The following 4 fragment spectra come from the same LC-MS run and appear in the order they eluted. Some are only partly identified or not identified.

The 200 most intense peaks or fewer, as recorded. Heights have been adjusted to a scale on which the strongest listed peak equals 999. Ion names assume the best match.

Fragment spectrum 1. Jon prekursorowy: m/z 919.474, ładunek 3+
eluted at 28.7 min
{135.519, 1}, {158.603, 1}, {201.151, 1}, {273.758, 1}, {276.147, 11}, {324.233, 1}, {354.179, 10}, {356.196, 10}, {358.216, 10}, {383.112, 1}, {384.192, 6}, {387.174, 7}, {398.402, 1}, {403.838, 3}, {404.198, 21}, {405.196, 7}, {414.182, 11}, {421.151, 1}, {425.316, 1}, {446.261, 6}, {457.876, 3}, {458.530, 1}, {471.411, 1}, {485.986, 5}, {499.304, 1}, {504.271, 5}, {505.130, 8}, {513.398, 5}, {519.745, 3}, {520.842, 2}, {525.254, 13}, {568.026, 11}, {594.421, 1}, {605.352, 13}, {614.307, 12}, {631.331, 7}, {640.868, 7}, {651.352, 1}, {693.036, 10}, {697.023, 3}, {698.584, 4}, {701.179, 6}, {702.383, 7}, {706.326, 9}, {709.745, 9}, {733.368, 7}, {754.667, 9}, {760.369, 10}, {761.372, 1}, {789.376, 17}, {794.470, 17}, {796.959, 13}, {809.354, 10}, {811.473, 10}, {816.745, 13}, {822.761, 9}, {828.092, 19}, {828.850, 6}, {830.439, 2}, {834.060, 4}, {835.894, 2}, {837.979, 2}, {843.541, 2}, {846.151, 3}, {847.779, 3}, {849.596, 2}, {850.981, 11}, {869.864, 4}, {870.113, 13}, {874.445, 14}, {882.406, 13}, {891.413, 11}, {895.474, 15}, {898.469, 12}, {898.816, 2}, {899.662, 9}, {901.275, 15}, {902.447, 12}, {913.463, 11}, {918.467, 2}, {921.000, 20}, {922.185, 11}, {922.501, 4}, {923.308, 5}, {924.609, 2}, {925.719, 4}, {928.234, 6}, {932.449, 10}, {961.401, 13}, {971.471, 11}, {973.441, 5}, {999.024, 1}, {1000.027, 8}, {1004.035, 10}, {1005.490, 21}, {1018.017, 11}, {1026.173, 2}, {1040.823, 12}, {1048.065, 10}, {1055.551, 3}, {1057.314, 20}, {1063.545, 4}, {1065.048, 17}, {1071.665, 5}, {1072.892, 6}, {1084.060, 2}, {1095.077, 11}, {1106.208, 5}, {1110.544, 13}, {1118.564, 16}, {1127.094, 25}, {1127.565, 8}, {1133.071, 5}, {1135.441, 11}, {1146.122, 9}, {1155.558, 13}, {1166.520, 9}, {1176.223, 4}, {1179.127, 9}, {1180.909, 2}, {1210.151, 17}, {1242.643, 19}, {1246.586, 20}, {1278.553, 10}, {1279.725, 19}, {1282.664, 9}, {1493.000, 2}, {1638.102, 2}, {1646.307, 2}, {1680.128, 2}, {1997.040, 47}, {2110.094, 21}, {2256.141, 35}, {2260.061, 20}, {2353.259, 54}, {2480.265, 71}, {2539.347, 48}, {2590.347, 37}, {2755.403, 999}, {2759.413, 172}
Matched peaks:
201.151 → y3^2+ +ILR
702.383 → y6 +EN(+0.98)G
830.439 → y7 +Q
1279.725 → y11
1997.040 → y17
999.024 → y17^2+
1063.545 → y18^2+ +E
1127.565 → y19^2+ +Q
404.198 → b3 +FQQ
631.331 → b5 +VQ
760.369 → b6 +E
1118.564 → y19-18^2+
387.174 → b3-17
891.413 → b15-17^2+
913.463 → parent-18^3+
761.372 → b6 iso1
Likeliest peptide: FQQVQEQM(+15.99)EAEIAHLKQEN(+0.98)GILR (confidence 15%) / FQQVQEQM(+15.99)EAEIAHLKQENGILR via the M+1 peak (confidence 10%)

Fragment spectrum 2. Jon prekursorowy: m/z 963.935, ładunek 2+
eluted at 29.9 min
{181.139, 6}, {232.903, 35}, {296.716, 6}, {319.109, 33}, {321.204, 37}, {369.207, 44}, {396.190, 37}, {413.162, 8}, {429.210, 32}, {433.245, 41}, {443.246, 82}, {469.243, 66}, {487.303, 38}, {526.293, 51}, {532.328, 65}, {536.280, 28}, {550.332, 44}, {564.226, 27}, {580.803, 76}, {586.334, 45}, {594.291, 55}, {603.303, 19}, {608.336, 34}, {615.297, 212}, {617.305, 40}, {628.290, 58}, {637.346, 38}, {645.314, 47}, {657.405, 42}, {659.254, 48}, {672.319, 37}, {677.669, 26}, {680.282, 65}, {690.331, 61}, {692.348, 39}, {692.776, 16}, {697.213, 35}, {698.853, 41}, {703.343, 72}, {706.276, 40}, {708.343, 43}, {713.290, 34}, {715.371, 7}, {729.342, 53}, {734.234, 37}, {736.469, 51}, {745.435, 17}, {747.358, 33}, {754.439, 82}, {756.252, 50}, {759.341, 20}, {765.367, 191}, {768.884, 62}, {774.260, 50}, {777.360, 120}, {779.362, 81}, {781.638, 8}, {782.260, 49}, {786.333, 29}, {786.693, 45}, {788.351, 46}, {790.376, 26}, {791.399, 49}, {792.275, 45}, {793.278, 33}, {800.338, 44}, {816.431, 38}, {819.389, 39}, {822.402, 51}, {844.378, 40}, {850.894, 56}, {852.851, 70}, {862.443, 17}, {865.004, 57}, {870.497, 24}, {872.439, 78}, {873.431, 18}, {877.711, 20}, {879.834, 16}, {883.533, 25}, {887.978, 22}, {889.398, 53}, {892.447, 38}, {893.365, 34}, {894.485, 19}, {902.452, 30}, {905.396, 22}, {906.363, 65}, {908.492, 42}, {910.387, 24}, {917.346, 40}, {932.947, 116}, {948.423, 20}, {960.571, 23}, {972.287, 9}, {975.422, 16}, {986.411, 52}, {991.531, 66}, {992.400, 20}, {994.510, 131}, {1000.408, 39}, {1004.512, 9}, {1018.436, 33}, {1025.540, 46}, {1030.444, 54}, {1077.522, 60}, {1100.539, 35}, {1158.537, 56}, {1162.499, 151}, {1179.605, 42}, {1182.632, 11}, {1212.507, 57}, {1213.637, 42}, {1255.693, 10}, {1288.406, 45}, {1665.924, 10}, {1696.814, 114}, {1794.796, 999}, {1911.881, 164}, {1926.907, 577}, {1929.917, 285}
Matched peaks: no assignments
Likeliest peptide: unassigned

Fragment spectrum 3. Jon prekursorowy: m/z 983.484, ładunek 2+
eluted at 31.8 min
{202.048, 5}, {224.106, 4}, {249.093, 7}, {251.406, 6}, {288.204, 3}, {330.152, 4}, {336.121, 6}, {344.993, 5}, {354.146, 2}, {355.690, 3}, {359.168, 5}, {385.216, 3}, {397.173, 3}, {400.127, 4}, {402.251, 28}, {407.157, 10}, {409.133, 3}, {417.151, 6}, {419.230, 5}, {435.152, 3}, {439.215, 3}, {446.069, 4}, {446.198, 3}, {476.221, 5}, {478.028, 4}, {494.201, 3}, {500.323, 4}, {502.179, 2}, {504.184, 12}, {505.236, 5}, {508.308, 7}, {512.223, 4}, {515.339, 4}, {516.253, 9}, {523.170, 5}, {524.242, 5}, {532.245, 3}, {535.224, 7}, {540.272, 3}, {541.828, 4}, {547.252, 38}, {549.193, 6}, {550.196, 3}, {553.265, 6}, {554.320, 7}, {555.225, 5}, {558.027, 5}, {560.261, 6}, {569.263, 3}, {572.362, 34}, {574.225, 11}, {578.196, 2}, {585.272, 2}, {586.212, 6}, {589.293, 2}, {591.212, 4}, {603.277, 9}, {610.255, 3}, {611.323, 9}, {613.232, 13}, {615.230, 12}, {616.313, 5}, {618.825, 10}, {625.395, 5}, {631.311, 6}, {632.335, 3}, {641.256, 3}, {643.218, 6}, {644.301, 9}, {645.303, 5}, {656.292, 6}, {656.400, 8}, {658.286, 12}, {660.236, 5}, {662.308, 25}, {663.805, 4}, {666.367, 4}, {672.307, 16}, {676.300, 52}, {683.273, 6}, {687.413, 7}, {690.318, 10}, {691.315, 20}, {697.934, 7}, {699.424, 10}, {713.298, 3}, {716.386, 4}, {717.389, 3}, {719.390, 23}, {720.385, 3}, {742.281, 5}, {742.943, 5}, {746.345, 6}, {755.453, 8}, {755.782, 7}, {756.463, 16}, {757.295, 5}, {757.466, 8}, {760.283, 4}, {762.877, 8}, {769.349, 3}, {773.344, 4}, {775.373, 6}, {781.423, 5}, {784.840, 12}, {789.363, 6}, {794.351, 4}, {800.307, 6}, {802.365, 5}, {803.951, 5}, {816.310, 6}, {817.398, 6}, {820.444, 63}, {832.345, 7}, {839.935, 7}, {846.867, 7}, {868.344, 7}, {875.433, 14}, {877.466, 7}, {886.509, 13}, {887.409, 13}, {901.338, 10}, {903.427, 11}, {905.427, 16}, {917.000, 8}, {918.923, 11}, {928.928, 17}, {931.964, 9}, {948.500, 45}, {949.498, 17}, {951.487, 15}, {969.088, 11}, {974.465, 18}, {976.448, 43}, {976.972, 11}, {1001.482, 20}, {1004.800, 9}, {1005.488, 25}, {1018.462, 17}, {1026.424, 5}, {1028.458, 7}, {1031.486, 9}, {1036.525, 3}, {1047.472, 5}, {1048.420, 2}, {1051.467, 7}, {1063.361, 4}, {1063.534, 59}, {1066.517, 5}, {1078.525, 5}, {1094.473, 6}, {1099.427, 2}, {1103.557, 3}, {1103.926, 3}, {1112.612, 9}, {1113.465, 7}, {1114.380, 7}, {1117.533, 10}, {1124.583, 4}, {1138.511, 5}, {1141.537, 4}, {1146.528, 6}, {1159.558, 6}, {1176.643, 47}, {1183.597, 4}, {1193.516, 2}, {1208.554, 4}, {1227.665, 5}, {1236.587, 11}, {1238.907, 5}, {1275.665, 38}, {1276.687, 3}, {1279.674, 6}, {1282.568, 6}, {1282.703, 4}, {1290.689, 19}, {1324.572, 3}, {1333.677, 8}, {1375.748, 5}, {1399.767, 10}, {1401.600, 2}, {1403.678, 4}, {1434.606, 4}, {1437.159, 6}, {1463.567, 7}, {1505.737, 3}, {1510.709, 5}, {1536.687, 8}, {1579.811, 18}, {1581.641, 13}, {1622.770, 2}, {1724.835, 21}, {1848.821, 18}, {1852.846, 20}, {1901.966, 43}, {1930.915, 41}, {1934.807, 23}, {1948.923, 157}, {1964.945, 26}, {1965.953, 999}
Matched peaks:
288.204 → y2 +LR
402.251 → y3 +N
515.339 → y4 +L
572.362 → y5 +G
719.390 → y6 +M(+15.99)
820.444 → y7 +T
948.500 → y8 +Q
1063.534 → y9 +D
1724.835 → y14
1852.846 → y15 +Q
547.252 → b4
676.300 → b5 +E
903.427 → b7 +NL
1018.462 → b8 +D
1146.528 → b9 +Q
385.216 → y3-17
1112.612 → y10-64
658.286 → b5-18
1434.606 → b12-17
875.433 → a7
974.465 → parent-18^2+
1965.953 → parent
949.498 → y8 iso1
Likeliest peptide: LQSW(+31.99)ENLDQTM(+15.99)GLNLR (confidence 85%)

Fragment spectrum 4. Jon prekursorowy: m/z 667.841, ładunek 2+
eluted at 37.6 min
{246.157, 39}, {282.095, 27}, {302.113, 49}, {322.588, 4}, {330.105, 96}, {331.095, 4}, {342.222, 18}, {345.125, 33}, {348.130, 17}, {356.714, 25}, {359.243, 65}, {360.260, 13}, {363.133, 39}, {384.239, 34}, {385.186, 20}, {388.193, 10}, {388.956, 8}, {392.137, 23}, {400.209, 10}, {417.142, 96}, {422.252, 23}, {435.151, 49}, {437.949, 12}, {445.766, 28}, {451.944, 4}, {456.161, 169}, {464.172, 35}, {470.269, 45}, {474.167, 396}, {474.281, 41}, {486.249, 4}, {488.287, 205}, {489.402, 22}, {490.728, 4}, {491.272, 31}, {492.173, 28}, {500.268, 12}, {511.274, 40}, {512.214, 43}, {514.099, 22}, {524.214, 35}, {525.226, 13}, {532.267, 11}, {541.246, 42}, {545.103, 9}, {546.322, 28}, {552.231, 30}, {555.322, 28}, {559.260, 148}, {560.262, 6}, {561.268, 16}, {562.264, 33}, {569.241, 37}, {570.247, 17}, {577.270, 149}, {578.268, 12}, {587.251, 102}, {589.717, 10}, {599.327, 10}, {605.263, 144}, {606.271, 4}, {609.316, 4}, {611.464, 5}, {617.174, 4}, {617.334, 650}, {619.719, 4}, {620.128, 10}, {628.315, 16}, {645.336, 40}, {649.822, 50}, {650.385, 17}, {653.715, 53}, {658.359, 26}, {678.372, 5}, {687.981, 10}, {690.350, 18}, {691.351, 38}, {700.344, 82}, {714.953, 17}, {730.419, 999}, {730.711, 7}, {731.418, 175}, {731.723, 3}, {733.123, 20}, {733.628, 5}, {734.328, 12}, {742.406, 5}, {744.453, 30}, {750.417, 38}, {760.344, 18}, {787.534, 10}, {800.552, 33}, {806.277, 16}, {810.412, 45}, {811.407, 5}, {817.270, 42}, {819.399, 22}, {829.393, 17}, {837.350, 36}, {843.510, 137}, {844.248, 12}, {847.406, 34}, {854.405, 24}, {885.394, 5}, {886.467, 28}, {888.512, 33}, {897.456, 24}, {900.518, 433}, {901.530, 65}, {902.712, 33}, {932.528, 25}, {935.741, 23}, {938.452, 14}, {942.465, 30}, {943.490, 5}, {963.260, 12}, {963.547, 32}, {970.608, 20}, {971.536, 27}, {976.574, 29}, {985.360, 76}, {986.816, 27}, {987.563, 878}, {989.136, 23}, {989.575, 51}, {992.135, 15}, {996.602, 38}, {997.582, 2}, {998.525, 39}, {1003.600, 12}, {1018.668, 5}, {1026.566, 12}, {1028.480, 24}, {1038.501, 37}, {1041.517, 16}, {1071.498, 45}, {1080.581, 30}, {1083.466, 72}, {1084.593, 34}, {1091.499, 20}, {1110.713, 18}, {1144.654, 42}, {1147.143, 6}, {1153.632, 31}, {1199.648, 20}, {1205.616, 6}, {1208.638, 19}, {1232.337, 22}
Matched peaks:
246.157 → y2 +AR
359.243 → y3 +L
488.287 → y4 +E
617.334 → y5 +E
730.419 → y6 +L
843.510 → y7 +L
422.252 → y7^2+
900.518 → y8 +G
987.563 → y9 +S
1205.616 → y10 +W(+31.99)
435.151 → b3 +EW(+31.99)S
492.173 → b4 +G
605.263 → b5 +L
847.406 → b7 +LE
342.222 → y3-17
470.269 → y4-18
599.327 → y5-18
330.105 → b2-18
417.142 → b3-18
474.167 → b4-18
587.251 → b5-18
700.344 → b6-18
829.393 → b7-18
1071.498 → b9-18
577.270 → a5
819.399 → a7
345.125 → W(+31.99)SG-18 internal
363.133 → W(+31.99)SG internal
578.268 → a5 iso1
606.271 → b5 iso1
731.418 → y6 iso1
Likeliest peptide: EW(+31.99)SGLLEELAR (confidence 90%)

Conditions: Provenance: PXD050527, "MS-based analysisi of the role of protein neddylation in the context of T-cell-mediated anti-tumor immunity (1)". Material from Mus musculus was analysed. The study asks how protein neddylation (NEDD8 conjugation, dependent on NAE1) shapes CD8+ T-cell anti-tumor function. Proteomes of activated NAE1-knockout CD8+ T cells and of CD8+ T cells treated with the neddylation inhibitor MLN4924 were compared with controls, and NEDD8 interactors were examined. Proteins resolved by SDS-PAGE (4-12% Bis-Tris), SYPRO Ruby stained; each lane reduced, alkylated and in-gel trypsin digested; peptides analysed by LC-MS/MS on a timsTOF Pro. Recorded for this sample: extract: SDS-PAGE lane, in-gel tryptic digest. The peptides result from digestion with trypsin. Acquisition was done on timsTOF Pro.